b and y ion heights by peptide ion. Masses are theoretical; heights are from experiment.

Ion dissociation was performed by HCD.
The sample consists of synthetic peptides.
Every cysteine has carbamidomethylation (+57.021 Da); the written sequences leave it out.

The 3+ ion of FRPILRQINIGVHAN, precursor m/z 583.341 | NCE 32
> 133.0608 [105] y1
> 204.0979 [71] y2
> 304.1768 [56] b2
> 341.1568 [70] y3
> 392.2531 [26] b6^2+
> 497.2467 [9] y5
> 569.8458 [54] b9^2+
> 654.8986 [234] b11^2+
> 704.4328 [999] b12^2+
> 722.9228 [66] y13^2+
> 772.9623 [179] b13^2+
> 808.4808 [10] b14^2+

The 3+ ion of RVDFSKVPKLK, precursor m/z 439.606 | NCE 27
> 147.1128 [152] y1
> 243.1759 [74] y4^2+
> 256.1768 [24] b2
> 260.1969 [93] y2
> 292.7101 [53] y5^2+
> 303.1557 [7] b5^2+
> 356.7576 [36] y6^2+
> 367.2032 [72] b6^2+
> 371.2037 [305] b3
> 388.2918 [33] y3
> 400.2737 [29] y7^2+
> 416.7374 [437] b7^2+
> 473.8078 [199] y8^2+
> 485.3446 [999] y4
> 518.2722 [161] b4
> 529.3113 [108] b9^2+
> 584.4130 [229] y5
> 585.8533 [211] b10^2+
> 605.3042 [452] b5
> 712.5080 [46] y6
> 733.3992 [342] b6
> 799.5400 [21] y7
> 832.4676 [85] b7

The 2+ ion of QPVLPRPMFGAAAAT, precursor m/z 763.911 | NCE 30
> 120.0655 [394] y1
> 191.1026 [514] y2
> 226.1186 [103] b2
> 262.1397 [65] y3
> 325.1870 [232] b3
> 438.2711 [103] b4
> 545.2791 [96] y11^2+
> 633.3448 [58] b12^2+
> 651.3553 [40] y13^2+
> 668.8633 [78] b13^2+
> 704.3819 [183] b14^2+
> 836.3971 [108] y9
> 1089.5510 [999] y11
> 1194.6453 [107] b11
> 1202.6350 [284] y12
> 1265.6824 [107] b12
> 1301.7035 [503] y13
> 1336.7195 [118] b13

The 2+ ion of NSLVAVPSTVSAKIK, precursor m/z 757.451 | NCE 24
> 147.1128 [9] y1
> 202.0822 [47] b2
> 260.1969 [10] y2
> 315.1663 [247] b3
> 388.2918 [8] y3
> 414.2347 [181] b4
> 465.7846 [15] y9^2+
> 485.2718 [266] b5
> 515.3188 [8] y10^2+
> 546.3610 [17] y5
> 550.8373 [12] y11^2+
> 584.3402 [231] b6
> 600.3715 [43] y12^2+
> 645.4294 [4] y6
> 656.9136 [51] y13^2+
> 681.3930 [2] b7
> 700.4296 [18] y14^2+
> 833.5091 [12] y8
> 930.5618 [999] y9
> 1029.6302 [167] y10
> 1100.6674 [365] y11
> 1199.7358 [146] y12
> 1312.8198 [8] y13
> 1367.7893 [4] b14

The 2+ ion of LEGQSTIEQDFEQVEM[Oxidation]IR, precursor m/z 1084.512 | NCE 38
> 175.1190 [518] y1
> 243.1339 [999] b2
> 288.2030 [226] y2
> 300.1554 [202] b3
> 428.2140 [248] b4
> 435.2384 [199] y3
> 515.2460 [33] b5
> 564.2810 [295] y4
> 663.3494 [160] y5
> 791.4080 [190] y6
> 920.4506 [137] y7
> 1067.5190 [210] y8
> 1182.5459 [163] y9
> 1310.6045 [109] y10
> 1439.6471 [221] y11
> 1552.7312 [43] y12

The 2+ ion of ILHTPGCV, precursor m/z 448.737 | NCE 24
> 118.0863 [584] y1
> 227.1754 [71] b2
> 278.1169 [281] y2
> 310.1818 [73] b6^2+
> 335.1384 [33] y3
> 364.2343 [136] b3
> 390.1971 [728] b7^2+
> 432.1911 [230] y4
> 465.2820 [380] b4
> 533.2388 [88] y5
> 562.3348 [19] b5
> 619.3562 [407] b6
> 670.2977 [178] y6
> 779.3868 [999] b7
> 783.3818 [181] y7

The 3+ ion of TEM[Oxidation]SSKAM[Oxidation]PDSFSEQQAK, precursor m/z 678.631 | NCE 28
> 147.1128 [38] y1
> 218.1499 [56] y2
> 231.0975 [537] b2
> 346.2085 [44] y3
> 376.1682 [9] b7^2+
> 378.1329 [55] b3
> 419.2087 [29] y7^2+
> 449.6859 [107] b8^2+
> 462.7247 [9] y8^2+
> 465.1650 [8] b4
> 474.2671 [70] y4
> 555.7257 [79] b10^2+
> 568.7646 [320] y10^2+
> 599.2418 [41] b11^2+
> 603.3097 [96] y5
> 642.2823 [26] y11^2+
> 680.2920 [11] b6
> 690.3417 [348] y6
> 741.8483 [34] y13^2+
> 751.3291 [38] b7
> 785.3643 [105] y14^2+
> 828.8803 [399] y15^2+
> 837.4101 [182] y7
> 898.3645 [212] b8
> 902.3980 [999] y16^2+
> 924.4421 [301] y8
> 966.9193 [44] y17^2+
> 1039.4691 [51] y9
> 1110.4442 [13] b10
> 1136.5219 [316] y10
> 1197.4762 [9] b11
> 1354.5944 [13] y12

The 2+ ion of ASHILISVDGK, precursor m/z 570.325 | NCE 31
> 147.1128 [104] y1
> 159.0764 [24] b2
> 204.1343 [660] y2
> 296.1353 [960] b3
> 319.1612 [316] y3
> 361.7134 [8] b7^2+
> 409.2194 [495] b4
> 418.2296 [95] y4
> 491.2900 [742] y9^2+
> 505.2617 [400] y5
> 522.3035 [311] b5
> 534.8060 [183] y10^2+
> 618.3457 [370] y6
> 635.3875 [153] b6
> 722.4196 [61] b7
> 731.4298 [999] y7
> 844.5139 [568] y8
> 936.5149 [53] b9
> 981.5728 [43] y9